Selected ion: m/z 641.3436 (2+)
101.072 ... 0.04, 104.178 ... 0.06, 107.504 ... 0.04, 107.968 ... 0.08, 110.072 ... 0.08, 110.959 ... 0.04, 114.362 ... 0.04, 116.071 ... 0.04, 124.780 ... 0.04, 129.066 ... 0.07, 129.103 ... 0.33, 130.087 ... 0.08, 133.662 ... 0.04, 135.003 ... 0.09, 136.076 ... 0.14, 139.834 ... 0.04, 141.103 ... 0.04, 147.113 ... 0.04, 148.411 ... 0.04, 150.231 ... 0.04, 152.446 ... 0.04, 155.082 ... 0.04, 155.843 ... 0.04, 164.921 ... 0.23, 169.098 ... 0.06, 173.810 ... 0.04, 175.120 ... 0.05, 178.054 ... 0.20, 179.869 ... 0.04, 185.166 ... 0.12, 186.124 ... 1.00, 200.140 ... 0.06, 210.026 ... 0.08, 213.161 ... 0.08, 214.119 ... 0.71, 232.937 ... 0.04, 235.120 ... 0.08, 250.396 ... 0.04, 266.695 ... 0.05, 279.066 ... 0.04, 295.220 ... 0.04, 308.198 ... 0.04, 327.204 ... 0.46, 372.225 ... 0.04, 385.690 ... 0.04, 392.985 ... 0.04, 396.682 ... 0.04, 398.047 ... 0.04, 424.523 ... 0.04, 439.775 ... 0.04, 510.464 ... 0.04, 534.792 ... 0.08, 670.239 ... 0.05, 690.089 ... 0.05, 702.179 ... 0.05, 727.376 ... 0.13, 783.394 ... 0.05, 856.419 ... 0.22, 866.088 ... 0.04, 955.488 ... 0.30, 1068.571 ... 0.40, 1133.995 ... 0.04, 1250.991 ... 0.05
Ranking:
#1 NVLVESEHQVK 0.99
Modifications: none | Explained intensity: 60% | Backbone bonds with an ion: 5 of 10 | Protein: Tyrosine-protein kinase JAK1 (Jak1, P52332) | Location: 1007-1017 | Organism: Mus musculus | Precursor neutral mass: 1280.673 Da | Order not shown by the fragments: N1-V2, S6-V10
Fragment matches:
- y1, 147.11
- y6, 727.38
- y7, 856.42
- y8, 955.49
- y9, 1068.57
- y9^2+, 534.79
- b2, 214.12
- b3, 327.20
- y1-18, 129.10
- y1-17, 130.09
- a2, 186.12
- int VL-28, 185.17
- int VL, 213.16
- imm. Q, 101.07
- imm. H, 110.07

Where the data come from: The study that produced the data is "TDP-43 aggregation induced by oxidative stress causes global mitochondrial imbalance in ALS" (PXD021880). The sample originates from Mus musculus. Proteolysis: trypsin. Analysis was carried out on Q Exactive HF. Fragment peaks have been charge-reduced to 1+ wherever their charge could be determined.